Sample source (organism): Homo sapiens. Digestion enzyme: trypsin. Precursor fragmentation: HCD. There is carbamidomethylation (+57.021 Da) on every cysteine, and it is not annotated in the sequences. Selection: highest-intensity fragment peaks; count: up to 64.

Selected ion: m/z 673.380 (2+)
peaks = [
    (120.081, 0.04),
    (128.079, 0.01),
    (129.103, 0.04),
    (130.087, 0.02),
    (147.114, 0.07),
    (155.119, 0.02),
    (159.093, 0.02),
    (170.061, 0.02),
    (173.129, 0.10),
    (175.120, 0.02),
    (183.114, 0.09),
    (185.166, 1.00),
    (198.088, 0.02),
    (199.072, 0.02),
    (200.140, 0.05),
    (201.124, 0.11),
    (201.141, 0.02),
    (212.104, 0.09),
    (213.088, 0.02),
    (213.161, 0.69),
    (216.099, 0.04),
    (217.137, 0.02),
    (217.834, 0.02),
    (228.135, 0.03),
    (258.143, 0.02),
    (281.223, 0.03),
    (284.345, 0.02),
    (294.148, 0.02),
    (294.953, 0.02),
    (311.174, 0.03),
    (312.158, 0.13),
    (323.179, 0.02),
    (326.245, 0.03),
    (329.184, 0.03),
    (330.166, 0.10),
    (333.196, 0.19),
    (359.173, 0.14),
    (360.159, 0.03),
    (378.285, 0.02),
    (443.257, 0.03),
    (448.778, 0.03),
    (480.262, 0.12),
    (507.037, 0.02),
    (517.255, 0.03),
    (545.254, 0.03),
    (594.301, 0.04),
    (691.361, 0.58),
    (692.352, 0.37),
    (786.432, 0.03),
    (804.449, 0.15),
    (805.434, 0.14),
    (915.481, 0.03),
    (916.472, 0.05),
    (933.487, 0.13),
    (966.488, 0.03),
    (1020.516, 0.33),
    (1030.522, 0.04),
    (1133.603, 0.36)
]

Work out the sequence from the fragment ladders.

The neutral mass of the precursor (m/z 673.380, 2+) is 1344.745 Da.

y ladder from the C-terminus, baseline water + proton = 19.018:
y1 147.114: +128.096 = K
y2 333.196: +186.082 = W
y3 480.262: +147.066 = F
y4 594.301: +114.039 = N
y5 691.361: +97.060 = P
y6 804.449: +113.088 = L/I
y7 933.487: +129.038 = a gap consistent with E
y8 1020.516: +87.029 = S
y9 1133.603: +113.087 = L/I
Going from the last y ion to the whole peptide (MH+): 212.15 = maybe L/I + V; order not shown

Starting from a proton (1.007), the b series reads from the N-terminus:
b2 213.161: +212.154 = maybe L/I + V; order not shown
b3 326.245: +113.084 = L/I

These steps get as far as [212.154 Da]LS[129.038 Da]LPNFWK, leaving the gaps open. L is written for L/I.

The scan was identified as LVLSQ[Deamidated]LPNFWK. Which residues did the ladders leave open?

Gap 212.154 -> LV (212.152)
Gap 129.038 -> Q[Deamidated] (129.043)
Total: 1344.744 Da calculated, 1344.745 Da from the precursor.

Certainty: 0.95
Fragment annotation:
m/z 147.114: y1
m/z 333.196: y2
m/z 480.262: y3
m/z 594.301: y4
m/z 691.361: y5
m/z 804.449: y6
m/z 933.487: y7
m/z 1020.516: y8
m/z 1133.603: y9
m/z 213.161: b2
m/z 326.245: b3
m/z 129.103: y1-H2O
m/z 130.087: y1-NH3
m/z 916.472: y7-NH3
m/z 185.166: a2
m/z 173.129: int. LS-CO
m/z 183.114: int. LS-H2O
m/z 201.124: int. LS
m/z 212.104: int. PN
m/z 312.158: int. LSQ[Deamidated]-H2O
m/z 330.166: int. LSQ[Deamidated]
m/z 359.173: int. PNF
m/z 545.254: int. PNFW
m/z 120.081: imm F
m/z 159.093: imm W